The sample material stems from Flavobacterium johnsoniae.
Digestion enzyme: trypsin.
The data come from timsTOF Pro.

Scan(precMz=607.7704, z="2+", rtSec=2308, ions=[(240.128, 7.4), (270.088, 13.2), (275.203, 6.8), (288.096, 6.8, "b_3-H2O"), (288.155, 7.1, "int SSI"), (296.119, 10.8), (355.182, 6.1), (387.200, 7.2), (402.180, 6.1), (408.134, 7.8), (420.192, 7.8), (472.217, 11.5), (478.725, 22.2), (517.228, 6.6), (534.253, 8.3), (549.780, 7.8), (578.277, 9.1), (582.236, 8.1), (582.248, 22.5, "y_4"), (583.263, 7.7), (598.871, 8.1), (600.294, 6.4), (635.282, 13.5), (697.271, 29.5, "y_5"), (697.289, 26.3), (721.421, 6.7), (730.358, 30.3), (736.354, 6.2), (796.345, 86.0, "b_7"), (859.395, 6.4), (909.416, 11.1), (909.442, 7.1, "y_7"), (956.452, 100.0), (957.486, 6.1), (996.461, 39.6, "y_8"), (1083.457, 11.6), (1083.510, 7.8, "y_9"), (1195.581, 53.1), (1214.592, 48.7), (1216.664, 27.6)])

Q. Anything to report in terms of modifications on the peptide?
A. No reportable modification.

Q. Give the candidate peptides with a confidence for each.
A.
1. MSSIVDYEDR - confident, 99%

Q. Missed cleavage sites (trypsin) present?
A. No.

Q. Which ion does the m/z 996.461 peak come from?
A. m/z 996.461 = y_8; the last 8 residues (SIVDYEDR), charge 1+.